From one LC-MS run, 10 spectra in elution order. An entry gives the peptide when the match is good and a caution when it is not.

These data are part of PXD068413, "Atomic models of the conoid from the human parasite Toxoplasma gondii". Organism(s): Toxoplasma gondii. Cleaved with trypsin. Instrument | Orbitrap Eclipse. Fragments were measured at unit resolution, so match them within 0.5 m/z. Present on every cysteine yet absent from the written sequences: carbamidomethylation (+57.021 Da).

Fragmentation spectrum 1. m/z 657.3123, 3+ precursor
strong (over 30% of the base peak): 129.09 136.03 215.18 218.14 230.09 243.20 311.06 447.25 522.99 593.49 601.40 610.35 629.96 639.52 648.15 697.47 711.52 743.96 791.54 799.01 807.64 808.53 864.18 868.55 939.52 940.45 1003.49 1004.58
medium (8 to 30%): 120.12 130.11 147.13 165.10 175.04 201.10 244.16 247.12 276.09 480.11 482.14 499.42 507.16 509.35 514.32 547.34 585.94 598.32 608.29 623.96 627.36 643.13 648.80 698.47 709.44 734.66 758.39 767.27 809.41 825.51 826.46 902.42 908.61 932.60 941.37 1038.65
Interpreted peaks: {"y1-H2O+": 129.09, "Imm-Y": 136.03, "y1+": 147.13, "a2+": 215.18, "y2+": 218.14, "b2+": 243.20, "y4+": 447.25, "b9++": 499.42, "y5+": 610.35, "y6+": 697.47, "y6+ isotope": 698.47, "y14++": 807.64, "y7+": 825.51, "y15++": 864.18, "b8+": 868.55}
ID: LEIKPGETEM(ox)QSYNDAK as its M+1 isotope (confident, 98%)
Molecular formula: C83H133N21O32S
Monoisotopic mass: 1967.9146 Da

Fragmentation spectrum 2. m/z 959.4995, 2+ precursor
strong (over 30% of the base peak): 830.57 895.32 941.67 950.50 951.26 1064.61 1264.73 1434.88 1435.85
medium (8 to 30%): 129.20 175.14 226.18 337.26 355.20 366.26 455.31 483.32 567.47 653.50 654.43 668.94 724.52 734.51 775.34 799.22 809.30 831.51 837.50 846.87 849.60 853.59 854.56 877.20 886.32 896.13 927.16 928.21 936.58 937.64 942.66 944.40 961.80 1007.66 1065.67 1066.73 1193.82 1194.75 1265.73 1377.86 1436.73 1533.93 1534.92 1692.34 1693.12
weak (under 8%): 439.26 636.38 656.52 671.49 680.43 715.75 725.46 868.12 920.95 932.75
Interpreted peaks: {"y1+": 175.14, "b2+": 226.18, "b4-H2O+": 366.26, "a5+": 455.31, "b5+": 483.32, "b7-NH3+": 636.38, "b7+": 653.50, "y13-H2O++": 680.43, "b8+": 724.52, "y17++": 846.87, "y7+": 849.60, "b9+": 853.59, "b9+ isotope": 854.56, "y18++": 895.32, "y8+": 936.58, "y9+": 1007.66, "y10+": 1064.61, "y10+ isotope": 1065.67, "y11+": 1193.82, "y12+": 1264.73, "y12+ isotope": 1265.73, "y13+": 1377.86, "y14+": 1434.88, "y14+ isotope": 1435.85, "y15+": 1533.93, "y15+ isotope": 1534.92}
ID: KPGTVGLAEGASSSLSYHR as its M+1 isotope (confident, 99%)
Molecular formula: C82H133N25O28
Monoisotopic mass: 1915.9752 Da

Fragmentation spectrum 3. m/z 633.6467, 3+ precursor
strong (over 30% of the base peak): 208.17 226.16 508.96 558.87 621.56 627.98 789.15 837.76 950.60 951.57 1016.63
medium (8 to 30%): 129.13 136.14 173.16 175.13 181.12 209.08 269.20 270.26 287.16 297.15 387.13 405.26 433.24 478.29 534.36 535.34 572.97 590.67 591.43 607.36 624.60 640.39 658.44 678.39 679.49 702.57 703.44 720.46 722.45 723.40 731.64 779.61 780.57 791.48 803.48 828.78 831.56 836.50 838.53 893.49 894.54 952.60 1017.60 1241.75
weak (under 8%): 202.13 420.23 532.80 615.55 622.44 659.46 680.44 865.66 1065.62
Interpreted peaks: {"Imm-Y": 136.14, "y1+": 175.13, "b2-H2O+": 208.17, "b2+": 226.16, "y2-NH3+": 287.16, "b4-H2O+": 420.23, "b8-H2O++": 433.24, "y4+": 478.29, "y9++": 508.96, "y15+++": 558.87, "y10++": 572.97, "b11++": 590.67, "y5+": 607.36, "y11++": 621.56, "precursor-H2O+++": 627.98, "b6-H2O+": 640.39, "b6+": 658.44, "y6+": 720.46, "y13++": 731.64, "y14++": 789.15, "y7+": 791.48, "y15++": 837.76, "y9+": 1016.63, "y9+ isotope": 1017.60, "y11+": 1241.75}
ID: QPPN(deam)GYPKPQALESSER (fairly confident, 90%)
Molecular formula: C82H127N23O29
Monoisotopic mass: 1897.9170 Da
Error: +0.7 ppm

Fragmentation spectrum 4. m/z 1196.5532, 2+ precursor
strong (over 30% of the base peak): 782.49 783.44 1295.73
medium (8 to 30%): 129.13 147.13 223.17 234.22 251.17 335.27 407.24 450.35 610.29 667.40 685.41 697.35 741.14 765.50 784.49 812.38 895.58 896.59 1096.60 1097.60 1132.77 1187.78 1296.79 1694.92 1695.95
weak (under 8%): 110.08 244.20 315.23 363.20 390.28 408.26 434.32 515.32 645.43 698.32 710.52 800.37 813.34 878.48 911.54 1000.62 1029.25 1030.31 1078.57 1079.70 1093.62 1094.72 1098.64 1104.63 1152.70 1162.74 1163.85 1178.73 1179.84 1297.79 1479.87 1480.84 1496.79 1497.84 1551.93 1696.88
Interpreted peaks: {"y1-H2O+": 129.13, "y1+": 147.13, "a2+": 223.17, "y2+": 234.22, "b2+": 251.17, "y3+": 335.27, "b3-NH3+": 390.28, "b3+": 407.24, "b3+ isotope": 408.26, "y4+": 450.35, "y5+": 610.29, "b5+": 667.40, "y6+": 697.35, "y6+ isotope": 698.32, "b13++": 741.14, "b6-NH3+": 765.50, "b6+": 782.49, "b6+ isotope": 783.44, "y7+": 812.38, "y7+ isotope": 813.34, "b7-NH3+": 878.48, "b7+": 895.58, "b7+ isotope": 896.59, "y8+": 911.54, "y10-H2O+": 1078.57, "b9+": 1093.62, "y10+": 1096.60, "y10+ isotope": 1097.60, "a10+": 1152.70, "b10-H2O+": 1162.74, "b10-H2O+ isotope": 1163.85, "b11+": 1295.73, "b11+ isotope": 1296.79, "b13+": 1480.84, "y14+": 1496.79, "y14+ isotope": 1497.84, "a14+": 1551.93, "b15+": 1694.92, "b15+ isotope": 1695.95}
ID: HLRPYDIPTSN(deam)GQVDSCDTSK as its M+1 isotope (fairly confident, 90%)
Molecular formula: C99H155N29O38S
Monoisotopic mass: 2390.0809 Da

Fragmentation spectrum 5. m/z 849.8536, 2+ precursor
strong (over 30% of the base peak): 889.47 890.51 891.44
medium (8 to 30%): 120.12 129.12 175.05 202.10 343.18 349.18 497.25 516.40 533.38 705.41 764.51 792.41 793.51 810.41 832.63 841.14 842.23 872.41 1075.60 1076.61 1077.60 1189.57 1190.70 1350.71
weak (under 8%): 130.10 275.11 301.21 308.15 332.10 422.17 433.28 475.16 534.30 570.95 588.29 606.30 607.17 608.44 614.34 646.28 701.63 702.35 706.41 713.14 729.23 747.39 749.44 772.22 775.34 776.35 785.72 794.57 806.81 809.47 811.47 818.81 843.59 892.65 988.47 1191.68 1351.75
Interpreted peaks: {"Imm-F": 120.12, "y1+": 175.05, "b2+": 202.10, "b3-NH3+": 332.10, "b3+": 349.18, "y4+": 533.38, "y4+ isotope": 534.30, "b5-NH3+": 606.30, "y6+": 705.41, "y7-NH3+": 775.34, "y7+": 792.41, "y7+ isotope": 793.51, "b6+": 809.47, "y8-NH3+": 872.41, "y8+": 889.47, "y9+": 1075.60, "y10+": 1189.57}
ID: SNFCNWPSGDTQER as its M+1 isotope (fairly confident, 90%); or SNFCN(deam)WPSGDTQER (doubtful, 5%)
Deamidation and a 13C precursor both add about 1 Da.
Molecular formula: C70H100N22O26S
Monoisotopic mass: 1696.6900 Da

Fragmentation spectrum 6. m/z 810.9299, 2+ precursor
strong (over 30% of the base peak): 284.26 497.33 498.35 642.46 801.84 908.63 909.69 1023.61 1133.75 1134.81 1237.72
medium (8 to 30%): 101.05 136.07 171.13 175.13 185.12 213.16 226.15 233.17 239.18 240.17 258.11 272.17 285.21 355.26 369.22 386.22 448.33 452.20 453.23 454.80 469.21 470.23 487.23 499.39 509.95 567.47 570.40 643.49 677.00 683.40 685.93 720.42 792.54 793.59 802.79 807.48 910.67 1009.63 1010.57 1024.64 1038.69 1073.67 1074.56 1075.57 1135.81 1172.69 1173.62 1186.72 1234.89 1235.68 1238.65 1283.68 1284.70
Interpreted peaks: {"a1+": 101.05, "y1+": 175.13, "b2-H2O+": 240.17, "b2+": 258.11, "y2+": 272.17, "b3-NH3+": 369.22, "b3+": 386.22, "y8++": 454.80, "b4-H2O+": 469.21, "b4-NH3+": 470.23, "b4+": 487.23, "y10++ or b5-NH3+": 567.47, "y5+": 570.40, "y6+": 683.40, "precursor-H2O++": 801.84, "y8+": 908.63, "y8+ isotope": 909.69, "y10+": 1133.75, "y10+ isotope": 1134.81, "y11+": 1234.89}
ID: QEQTPQPQLGQLPR as its M+1 isotope (confident, 99%)
Molecular formula: C69H114N22O23
Monoisotopic mass: 1618.8427 Da

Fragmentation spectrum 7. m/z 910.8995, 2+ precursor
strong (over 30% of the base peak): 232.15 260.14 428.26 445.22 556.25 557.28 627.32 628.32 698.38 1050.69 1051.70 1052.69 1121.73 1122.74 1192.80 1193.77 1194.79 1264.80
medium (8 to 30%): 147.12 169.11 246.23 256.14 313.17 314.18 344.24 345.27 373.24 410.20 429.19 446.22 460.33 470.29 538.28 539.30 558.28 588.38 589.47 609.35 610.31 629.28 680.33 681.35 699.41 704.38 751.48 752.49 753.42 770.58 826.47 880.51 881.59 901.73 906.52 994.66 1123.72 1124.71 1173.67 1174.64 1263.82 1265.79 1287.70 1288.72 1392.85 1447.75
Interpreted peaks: {"y1+": 147.12, "a2+": 232.15, "b2+": 260.14, "b3+": 373.24, "y3+": 470.29, "y5+": 704.38, "precursor-H2O++": 901.73, "y7+": 906.52, "y10+": 1173.67, "y12+": 1287.70, "y12+ isotope": 1288.72, "y13+": 1447.75}
ID: CVICGGPGISDAYYCK as its M+1 isotope (leaning, 80%)

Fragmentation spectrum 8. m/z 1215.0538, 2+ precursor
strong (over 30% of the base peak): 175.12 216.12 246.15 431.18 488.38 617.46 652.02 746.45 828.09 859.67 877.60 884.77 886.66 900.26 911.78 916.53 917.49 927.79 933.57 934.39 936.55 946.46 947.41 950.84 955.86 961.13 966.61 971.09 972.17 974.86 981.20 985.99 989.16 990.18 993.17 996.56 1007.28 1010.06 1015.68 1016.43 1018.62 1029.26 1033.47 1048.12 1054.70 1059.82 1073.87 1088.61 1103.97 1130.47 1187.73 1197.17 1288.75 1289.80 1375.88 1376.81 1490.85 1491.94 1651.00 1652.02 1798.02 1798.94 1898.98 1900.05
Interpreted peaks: {"y1+": 175.12, "b2+": 216.12, "y2+": 246.15, "b4+": 431.18, "y4+": 488.38, "y5+": 617.46, "y6+": 746.45, "y7+": 859.67, "y8+": 916.53, "y8+ isotope": 917.49, "y9+": 1015.68, "y10+": 1130.47, "y11+": 1187.73, "y12+": 1288.75, "y13+": 1375.88, "y13+ isotope": 1376.81, "y14+": 1490.85, "y14+ isotope": 1491.94, "y15+": 1651.00, "y15+ isotope": 1652.02, "y16+": 1798.02, "y16+ isotope": 1798.94, "y17+": 1898.98}
ID: SQSQVTFCDSTGDVGLEEELAR as its M+1 isotope (confident, 99%)
Molecular formula: C99H158N28O41S
Monoisotopic mass: 2427.0860 Da

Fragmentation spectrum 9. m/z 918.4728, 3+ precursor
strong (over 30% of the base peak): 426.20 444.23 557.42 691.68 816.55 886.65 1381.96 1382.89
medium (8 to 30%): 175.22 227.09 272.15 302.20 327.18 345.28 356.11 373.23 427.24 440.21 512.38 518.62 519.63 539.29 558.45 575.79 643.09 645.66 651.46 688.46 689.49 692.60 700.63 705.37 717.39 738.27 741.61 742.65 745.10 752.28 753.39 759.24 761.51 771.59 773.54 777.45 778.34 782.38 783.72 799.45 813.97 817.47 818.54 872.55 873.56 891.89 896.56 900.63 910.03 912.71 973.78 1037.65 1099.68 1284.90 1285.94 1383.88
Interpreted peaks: {"y1+": 175.22, "b3+": 302.20, "y3+": 345.28, "b4+": 373.23, "b5-H2O+": 426.20, "b5+": 444.23, "b6-H2O+ or y5-H2O+": 539.29, "y5+ or b6+": 557.42, "y12++": 643.09, "y13++": 691.68, "y7+": 771.59, "y8+": 872.55, "y8+ isotope": 873.56, "y9+": 973.78, "y12+": 1284.90, "y12+ isotope": 1285.94, "y13+": 1381.96, "y13+ isotope": 1382.89}
ID: SVDAAIPEEAFNQPPTLTTTLPN(deam)GIR (fairly confident, 95%)
Molecular formula: C121H193N31O42
Monoisotopic mass: 2752.3919 Da
Error: +1.7 ppm

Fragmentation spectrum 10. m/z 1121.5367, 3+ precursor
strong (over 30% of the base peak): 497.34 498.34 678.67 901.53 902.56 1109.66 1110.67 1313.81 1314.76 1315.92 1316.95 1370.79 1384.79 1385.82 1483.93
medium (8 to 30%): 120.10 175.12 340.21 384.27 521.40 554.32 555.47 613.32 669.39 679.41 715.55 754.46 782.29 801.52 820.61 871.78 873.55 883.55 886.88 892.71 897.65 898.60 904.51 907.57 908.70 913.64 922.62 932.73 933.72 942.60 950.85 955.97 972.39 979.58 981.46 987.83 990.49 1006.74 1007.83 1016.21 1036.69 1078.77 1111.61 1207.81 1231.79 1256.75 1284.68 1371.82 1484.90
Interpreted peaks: {"Imm-F": 120.10, "y1+": 175.12, "b3-H2O+": 340.21, "y4+": 497.34, "b5-H2O+": 554.32, "y10++": 555.47, "b6-H2O+": 669.39, "b13++": 678.67, "y6-H2O+": 679.41, "a8+": 873.55, "b8-H2O+": 883.55, "y8+": 897.65, "y8+ isotope": 898.60, "b8+": 901.53, "b20-H2O++": 1016.21, "y10+": 1109.66, "y10+ isotope": 1110.67, "y11+": 1256.75, "b12+": 1284.68, "y12+": 1313.81, "y12+ isotope": 1314.76, "y13+": 1384.79, "y13+ isotope": 1385.82, "y14+": 1483.93, "y14+ isotope": 1484.90}
ID: EPMLTDLTPSAQAFSTTSVAGFPDAEAEPPQR as its M+1 isotope (fairly confident, 90%)
Molecular formula: C146H225N37O52S
Monoisotopic mass: 3360.5820 Da